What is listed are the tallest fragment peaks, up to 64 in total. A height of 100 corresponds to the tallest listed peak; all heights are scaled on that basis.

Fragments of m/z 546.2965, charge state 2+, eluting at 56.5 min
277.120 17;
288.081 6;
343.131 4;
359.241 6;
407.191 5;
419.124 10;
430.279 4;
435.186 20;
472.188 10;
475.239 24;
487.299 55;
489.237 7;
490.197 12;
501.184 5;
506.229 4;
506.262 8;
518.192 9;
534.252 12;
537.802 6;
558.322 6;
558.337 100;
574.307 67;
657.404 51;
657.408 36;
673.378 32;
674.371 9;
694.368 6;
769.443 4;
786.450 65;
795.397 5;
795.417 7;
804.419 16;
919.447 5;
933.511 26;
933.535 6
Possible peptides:
  SAFEVAGAIAR (prob. 0.99)
Theoretical neutral mass: 1090.5771 Da; Precursor error: +1.2 ppm; Matched intensity: 55%; Protein match: Baseplate protein J-like barrel domain-containing protein (A0A6M4B7M4); Peptide ends: one end was not made by the enzyme; Residues whose order the peaks leave open: S1-A2, I9-R11
Fragment ions:
277.120 17 [internal FE];
288.081 6 [?];
343.131 4 [?];
359.241 6 [y3+];
407.191 5 [a4+];
419.124 10 [?];
430.279 4 [y4+];
435.186 20 [b4+];
472.188 10 [?];
475.239 24 [?];
487.299 55 [y5+];
489.237 7 [?];
490.197 12 [?];
501.184 5 [?];
506.229 4 [?];
506.262 8 [a5+];
518.192 9 [?];
534.252 12 [b5+];
537.802 6 [?];
558.322 6 [?];
558.337 100 [y6+];
574.307 67 [?];
657.404 51 [y7+];
657.408 36 [?];
673.378 32 [?];
674.371 9 [?];
694.368 6 [?];
769.443 4 [?];
786.450 65 [y8+];
795.397 5 [?];
795.417 7 [?];
804.419 16 [?];
919.447 5 [?];
933.511 26 [y9+];
933.535 6 [?]

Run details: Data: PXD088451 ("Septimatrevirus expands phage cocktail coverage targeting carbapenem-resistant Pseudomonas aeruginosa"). Cleavage enzyme: trypsin. Spectrometer: timsTOF HT.